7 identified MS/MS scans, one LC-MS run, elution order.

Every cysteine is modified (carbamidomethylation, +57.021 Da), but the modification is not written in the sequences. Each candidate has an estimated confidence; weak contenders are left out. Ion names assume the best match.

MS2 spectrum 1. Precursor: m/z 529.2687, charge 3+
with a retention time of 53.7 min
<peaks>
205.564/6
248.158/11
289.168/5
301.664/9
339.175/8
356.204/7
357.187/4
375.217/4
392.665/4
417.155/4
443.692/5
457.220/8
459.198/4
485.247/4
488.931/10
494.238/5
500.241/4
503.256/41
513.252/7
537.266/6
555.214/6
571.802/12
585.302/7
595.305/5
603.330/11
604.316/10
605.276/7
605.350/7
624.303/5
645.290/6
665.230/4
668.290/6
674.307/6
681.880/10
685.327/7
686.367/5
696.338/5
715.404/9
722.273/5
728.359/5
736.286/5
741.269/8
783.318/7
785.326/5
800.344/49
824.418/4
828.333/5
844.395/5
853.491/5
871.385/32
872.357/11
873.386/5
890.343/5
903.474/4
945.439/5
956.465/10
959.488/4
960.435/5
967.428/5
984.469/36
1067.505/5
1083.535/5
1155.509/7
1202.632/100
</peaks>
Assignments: 301.66 -> y5^2; 356.20 -> y3-H2O; 357.19 -> y3-NH3; 457.22 -> b4; 485.25 -> y4-H2O; 500.24 -> internal-RDID; 503.26 -> y4; 555.21 -> b5-NH3; 585.30 -> y5-NH3; 668.29 -> b6-NH3; 685.33 -> b6; 715.40 -> y6; 783.32 -> b7-NH3; 800.34 -> b7; 871.39 -> b8; 967.43 -> b9-NH3; 984.47 -> b9; 1083.54 -> b10
Interpretation: NGERDIDALVEQAR
Posterior probability: 90%
Elemental formula: C64H108N22O25

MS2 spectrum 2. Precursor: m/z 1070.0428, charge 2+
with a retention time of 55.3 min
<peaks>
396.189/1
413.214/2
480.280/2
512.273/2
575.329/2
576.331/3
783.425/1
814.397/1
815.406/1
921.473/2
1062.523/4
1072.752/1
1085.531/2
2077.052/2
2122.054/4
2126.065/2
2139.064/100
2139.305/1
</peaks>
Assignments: 396.19 -> b4-NH3; 413.21 -> b4; 512.27 -> b5; 575.33 -> y5; 783.43 -> y7; 814.40 -> y16^2; 1085.53 -> b11; 2139.06 -> prec
Interpretation: NANLVVVM(+15.99)GGNAAEAHPVGFR
Posterior probability: 90%
Elemental formula: C92H147N29O28S

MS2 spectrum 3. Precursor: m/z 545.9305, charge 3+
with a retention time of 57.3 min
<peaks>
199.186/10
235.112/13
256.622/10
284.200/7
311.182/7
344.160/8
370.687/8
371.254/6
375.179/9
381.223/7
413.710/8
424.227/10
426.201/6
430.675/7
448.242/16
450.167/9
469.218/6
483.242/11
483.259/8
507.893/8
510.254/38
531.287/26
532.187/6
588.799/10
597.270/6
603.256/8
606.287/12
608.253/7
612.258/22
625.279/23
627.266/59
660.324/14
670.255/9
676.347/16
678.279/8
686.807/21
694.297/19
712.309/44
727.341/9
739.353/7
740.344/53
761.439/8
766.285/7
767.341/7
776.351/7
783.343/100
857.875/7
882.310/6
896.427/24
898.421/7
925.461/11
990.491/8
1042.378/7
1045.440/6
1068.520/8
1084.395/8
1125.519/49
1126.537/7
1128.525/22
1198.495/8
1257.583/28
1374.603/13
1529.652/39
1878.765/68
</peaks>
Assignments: 256.62 -> b4^2; 311.18 -> b3-CH4SO; 375.18 -> b3; 448.24 -> b4-CH4SO; 510.25 -> y4; 608.25 -> y5-NH3; 625.28 -> y5; 627.27 -> b5; 676.35 -> b6-CH4SO; 694.30 -> y6-H2O; 712.31 -> y6; 740.34 -> b6; 783.34 -> y7; 896.43 -> y8; 1126.54 -> b10
Interpretation: RAM(+15.99)HDIIASDTFDK
Posterior probability: 99%
Elemental formula: C69H110N20O24S

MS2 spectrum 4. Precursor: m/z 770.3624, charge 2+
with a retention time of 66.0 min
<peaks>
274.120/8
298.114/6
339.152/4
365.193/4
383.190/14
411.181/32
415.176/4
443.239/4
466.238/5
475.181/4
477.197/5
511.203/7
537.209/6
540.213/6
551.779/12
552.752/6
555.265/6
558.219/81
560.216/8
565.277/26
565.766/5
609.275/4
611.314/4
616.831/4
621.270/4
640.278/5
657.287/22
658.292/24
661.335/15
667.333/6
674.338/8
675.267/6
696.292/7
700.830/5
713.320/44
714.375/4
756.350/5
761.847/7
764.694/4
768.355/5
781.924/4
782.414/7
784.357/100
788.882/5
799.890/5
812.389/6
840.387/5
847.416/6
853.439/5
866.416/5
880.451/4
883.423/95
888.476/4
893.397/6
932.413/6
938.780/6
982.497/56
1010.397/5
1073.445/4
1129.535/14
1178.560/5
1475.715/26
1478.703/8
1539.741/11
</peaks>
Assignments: 383.19 -> a4; 411.18 -> b4; 540.21 -> b5-H2O; 555.27 -> y4; 558.22 -> b5; 565.28 -> y10^2; 657.29 -> b6; 696.29 -> y6-NH3; 713.32 -> y6; 756.35 -> b7; 761.85 -> prec-NH3^2; 784.36 -> y7; 866.42 -> b9-H2O; 883.42 -> y8; 982.50 -> y9; 1129.54 -> y10
Interpretation: (-17.03)-QADLM(+15.99)VVAGTCFTK
Posterior probability: 90%
Elemental formula: C66H106N16O22S2

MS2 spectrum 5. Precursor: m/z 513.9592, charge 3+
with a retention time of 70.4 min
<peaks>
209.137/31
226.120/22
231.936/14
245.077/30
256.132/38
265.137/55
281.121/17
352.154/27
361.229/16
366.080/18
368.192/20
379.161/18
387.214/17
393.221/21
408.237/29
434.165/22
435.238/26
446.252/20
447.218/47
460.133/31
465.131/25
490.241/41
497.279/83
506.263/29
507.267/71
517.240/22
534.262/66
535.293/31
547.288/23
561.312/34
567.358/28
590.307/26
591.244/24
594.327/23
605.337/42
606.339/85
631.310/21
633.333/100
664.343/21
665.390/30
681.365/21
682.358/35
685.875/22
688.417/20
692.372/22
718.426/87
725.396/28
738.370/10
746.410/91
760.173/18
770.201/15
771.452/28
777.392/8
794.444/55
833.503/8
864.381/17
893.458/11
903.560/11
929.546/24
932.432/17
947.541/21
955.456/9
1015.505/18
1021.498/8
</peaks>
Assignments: 497.28 -> y4; 506.26 -> a4; 517.24 -> b4-NH3; 534.26 -> b4; 594.33 -> y5; 605.34 -> a5; 633.33 -> b5; 664.34 -> y6-NH3; 681.37 -> y6; 746.41 -> b6; 794.44 -> y7
Interpretation: ERFTVLISPHVNK
Posterior probability: 99%
Elemental formula: C70H114N20O19

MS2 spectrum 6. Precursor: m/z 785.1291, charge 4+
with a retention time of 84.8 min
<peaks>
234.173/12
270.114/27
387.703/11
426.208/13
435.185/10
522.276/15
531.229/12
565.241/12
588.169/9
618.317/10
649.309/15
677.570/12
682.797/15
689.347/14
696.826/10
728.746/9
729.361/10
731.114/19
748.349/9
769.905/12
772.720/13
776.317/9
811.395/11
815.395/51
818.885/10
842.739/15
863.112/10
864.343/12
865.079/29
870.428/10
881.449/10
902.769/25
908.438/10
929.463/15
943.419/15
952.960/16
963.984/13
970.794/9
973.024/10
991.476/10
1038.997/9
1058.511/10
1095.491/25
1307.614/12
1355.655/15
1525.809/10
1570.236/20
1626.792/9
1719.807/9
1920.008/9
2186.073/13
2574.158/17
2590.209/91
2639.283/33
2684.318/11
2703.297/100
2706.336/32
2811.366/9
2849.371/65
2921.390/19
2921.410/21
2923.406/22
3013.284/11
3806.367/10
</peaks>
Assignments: 435.19 -> b4; 618.32 -> y5; 689.35 -> y6; 729.36 -> y18^3; 963.98 -> y16-NH3^2; 1307.61 -> b11; 2186.07 -> y18; 2590.21 -> y21; 2639.28 -> y22-CH4SO; 2703.30 -> y22; 2921.41 -> y24
Interpretation: DTAFLM(+15.99)EQLELREELDEIEQAKDEAR
Posterior probability: 90%
Elemental formula: C132H213N35O51S

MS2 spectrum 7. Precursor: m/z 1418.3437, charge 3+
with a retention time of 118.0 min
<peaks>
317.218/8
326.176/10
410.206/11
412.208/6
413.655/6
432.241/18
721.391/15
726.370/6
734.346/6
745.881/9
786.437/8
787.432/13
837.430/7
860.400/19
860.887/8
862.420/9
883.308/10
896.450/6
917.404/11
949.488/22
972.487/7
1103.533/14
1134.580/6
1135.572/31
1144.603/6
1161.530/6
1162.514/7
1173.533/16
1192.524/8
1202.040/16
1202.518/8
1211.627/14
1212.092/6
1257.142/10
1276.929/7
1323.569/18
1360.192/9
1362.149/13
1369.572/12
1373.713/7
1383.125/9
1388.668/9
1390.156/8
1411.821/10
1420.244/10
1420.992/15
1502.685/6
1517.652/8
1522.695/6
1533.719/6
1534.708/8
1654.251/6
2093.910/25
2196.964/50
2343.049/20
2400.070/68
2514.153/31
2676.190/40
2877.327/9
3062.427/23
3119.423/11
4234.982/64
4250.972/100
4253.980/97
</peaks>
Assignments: 317.22 -> y3; 410.21 -> b3; 721.39 -> b6; 786.44 -> y8; 917.40 -> y18^2; 949.49 -> b8; 1103.53 -> y11; 1135.57 -> b9; 1388.67 -> y14; 1502.69 -> y28^2; 1522.70 -> y29-NH3^2; 2343.05 -> y22; 2400.07 -> y23; 2676.19 -> y25
Interpretation: YFVPITDLWGGQLSYIGFTNFDWGSDLGDDSGNAINGIK
Posterior probability: 90%
Elemental formula: C196H278N46O61

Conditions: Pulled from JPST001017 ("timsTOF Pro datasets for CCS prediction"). Species: Escherichia coli. Tryptic digest of Escherichia coli proteins was fractionated by strong cation exchange (SCX) StageTips and measured on a trapped ion mobility instrument. The data serve to test a model that predicts peptide collision cross section (CCS) values. Sample conditions: run type: fraction series; extract: tryptic digest, SCX StageTip fractionation; fraction: SCX fraction 1. Proteins were proteolysed with trypsin. These spectra were measured on timsTOF Pro.